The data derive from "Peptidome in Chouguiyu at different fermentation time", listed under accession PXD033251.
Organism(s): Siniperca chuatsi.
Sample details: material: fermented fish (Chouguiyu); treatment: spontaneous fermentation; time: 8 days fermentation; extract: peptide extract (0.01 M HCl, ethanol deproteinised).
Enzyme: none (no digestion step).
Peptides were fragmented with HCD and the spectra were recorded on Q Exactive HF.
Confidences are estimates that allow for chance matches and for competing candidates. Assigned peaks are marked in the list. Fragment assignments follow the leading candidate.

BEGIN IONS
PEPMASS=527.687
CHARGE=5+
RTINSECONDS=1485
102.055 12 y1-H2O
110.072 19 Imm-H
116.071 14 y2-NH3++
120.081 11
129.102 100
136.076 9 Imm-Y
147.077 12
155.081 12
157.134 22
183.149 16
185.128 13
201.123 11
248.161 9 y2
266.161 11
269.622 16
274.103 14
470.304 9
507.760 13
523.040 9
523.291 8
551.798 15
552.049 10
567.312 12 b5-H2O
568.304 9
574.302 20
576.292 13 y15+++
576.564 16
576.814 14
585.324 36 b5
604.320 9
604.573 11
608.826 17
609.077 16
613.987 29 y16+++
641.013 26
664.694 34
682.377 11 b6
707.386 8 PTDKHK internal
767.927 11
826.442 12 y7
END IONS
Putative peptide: KDLLDPIISDRHGGYKPTDKHKT
Estimated confidence: high, 90%
Modified residues: none
Molecular formula: C116H188N34O36
Matched intensity: 28%
Bond coverage: 6 of 22
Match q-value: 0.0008
Source protein: creatine kinase (C7ASM1)
Residues: 86-108
Measured neutral mass: 2633.399 Da
Order taken from the database: K1-D5, S9-K16, P17-H21, K22-T23